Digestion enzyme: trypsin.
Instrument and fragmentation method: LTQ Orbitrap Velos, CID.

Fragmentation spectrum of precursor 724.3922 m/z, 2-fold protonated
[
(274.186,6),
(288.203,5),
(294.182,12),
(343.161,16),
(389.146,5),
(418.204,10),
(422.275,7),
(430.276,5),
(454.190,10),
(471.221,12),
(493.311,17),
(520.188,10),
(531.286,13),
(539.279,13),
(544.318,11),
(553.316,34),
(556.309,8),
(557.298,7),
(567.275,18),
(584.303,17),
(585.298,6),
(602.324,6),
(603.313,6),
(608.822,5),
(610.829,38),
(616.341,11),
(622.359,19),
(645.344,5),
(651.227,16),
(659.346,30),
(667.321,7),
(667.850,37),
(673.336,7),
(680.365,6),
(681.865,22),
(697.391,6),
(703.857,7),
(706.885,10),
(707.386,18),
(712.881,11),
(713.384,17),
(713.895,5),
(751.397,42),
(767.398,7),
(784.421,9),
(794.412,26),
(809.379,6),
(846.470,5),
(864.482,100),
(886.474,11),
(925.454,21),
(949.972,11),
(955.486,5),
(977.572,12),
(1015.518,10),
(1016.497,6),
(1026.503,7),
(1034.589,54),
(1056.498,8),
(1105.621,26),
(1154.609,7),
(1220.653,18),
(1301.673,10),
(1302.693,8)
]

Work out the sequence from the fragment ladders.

The precursor has m/z 724.3922 and charge 2+, which gives a neutral mass of 1446.770 Da.

y ladder (C-terminus first), start = water + proton (19.018):
y2 294.182: +275.164 = perhaps F + K (order unknown)
y3 422.275: +128.093 = K
y4 493.311: +71.036 = A
y5 622.359: +129.048 = E
y6 751.397: +129.038 = E
y7 864.482: +113.085 = L/I
y8 977.572: +113.090 = L/I
y9 1034.589: +57.017 = G
y10 1105.621: +71.032 = A
y11 1220.653: +115.032 = D
How far from the last y ion to MH+? 227.12 = perhaps A + R, or L/I + N, or Q + V (order unknown)

For the b series, read from the N-terminus and start from a proton (1.007):
b ion 343.161: +342.154 = an unread stretch
b ion 471.221: +128.060 = perhaps Q, or A + G (order unknown)
b ion 584.303: +113.082 = L/I
b ion 697.391: +113.088 = L/I
b ion 1026.503: +329.112 = an unread stretch
b ion 1154.609: +128.106 = K
b ion 1301.673: +147.064 = F
From the final b ion to the whole peptide (MH+ minus water): 128.09 = K

Putting the steps together: <227.12>DAGLLEEAKFK. This is not a full sequence. Read L as L or I.

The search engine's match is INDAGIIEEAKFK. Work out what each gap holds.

IN accounts for the 227.12 gap (calc. 227.127).
The peptide's calculated mass is 1446.772 Da.

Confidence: secure, 99%
Marked peaks: 294.18: y2, 343.16: b3, 422.28: y3, 454.19: b5-NH3, 471.22: b5, 493.31: y4, 553.32: y10^2, 556.31: a6, 567.28: b6-NH3, 584.30: b6, 610.83: y11^2, 622.36: y5, 667.85: y12^2, 680.37: b7-NH3, 697.39: b7, 751.40: y6, 846.47: y7-H2O, 864.48: y7, 977.57: y8, 1026.50: b10, 1034.59: y9, 1105.62: y10, 1154.61: b11, 1220.65: y11, 1301.67: b12